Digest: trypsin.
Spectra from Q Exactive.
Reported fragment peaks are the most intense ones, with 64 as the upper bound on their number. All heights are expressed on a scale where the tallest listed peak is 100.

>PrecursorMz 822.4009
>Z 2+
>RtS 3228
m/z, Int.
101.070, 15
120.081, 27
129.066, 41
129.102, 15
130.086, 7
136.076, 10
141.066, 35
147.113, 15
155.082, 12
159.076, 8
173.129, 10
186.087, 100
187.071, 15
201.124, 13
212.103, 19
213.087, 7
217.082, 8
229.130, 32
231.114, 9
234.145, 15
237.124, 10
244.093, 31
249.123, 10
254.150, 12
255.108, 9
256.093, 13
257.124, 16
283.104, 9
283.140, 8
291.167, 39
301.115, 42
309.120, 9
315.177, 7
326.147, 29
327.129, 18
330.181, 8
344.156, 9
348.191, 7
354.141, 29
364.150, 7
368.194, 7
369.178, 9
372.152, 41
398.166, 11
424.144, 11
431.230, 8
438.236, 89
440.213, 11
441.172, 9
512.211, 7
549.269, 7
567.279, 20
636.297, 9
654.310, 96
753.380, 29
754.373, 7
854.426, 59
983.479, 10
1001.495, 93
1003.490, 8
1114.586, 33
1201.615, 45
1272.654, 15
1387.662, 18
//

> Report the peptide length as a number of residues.
17 residues in total.

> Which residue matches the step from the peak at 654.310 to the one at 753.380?
Observed difference: 99.070. Matching residue: valine (V). Residue mass: 99.068.

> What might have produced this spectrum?
AGGADASLFTVSEFGSK
Match probability: 0.99

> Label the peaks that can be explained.
147.113: y1, 234.145: y2, 291.167: y3, 438.236: y4, 567.279: y5, 654.310: y6, 753.380: y7, 854.426: y8, 1001.495: y9, 1114.586: y10, 1201.615: y11, 1272.654: y12, 129.066: b2, 186.087: b3, 257.124: b4, 372.152: b5, 129.102: y1-H2O, 130.086: y1-NH3, 549.269: y5-H2O, 636.297: y6-H2O, 983.479: y9-H2O, 354.141: b5-H2O, 512.211: b7-H2O, 101.070: a2, 229.130: a4, 344.156: a5, 141.066: int AS-H2O, 159.076: int AS, 173.129: int SL-CO, 187.071: int AD, 201.124: int SL, 217.082: int SE, 231.114: int FT-H2O, 244.093: int GAD, 249.123: int FT, 301.115: int GGAD, 330.181: int SLF-H2O, 348.191: int SLF, 364.150: int SEF, 120.081: Imm-F

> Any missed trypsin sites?
No missed sites.

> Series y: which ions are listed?
y1, y2, y3, y4, y5, y6, y7, y8, y9, y10, y11 and y12.

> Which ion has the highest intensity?
m/z: 186.087 | Ion: b3 | Description: the first 3 residues (AGG), charge 1+

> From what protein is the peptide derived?
Flavodoxin (TPE_0563, S6A818, Treponema pedis), residues 28 to 44.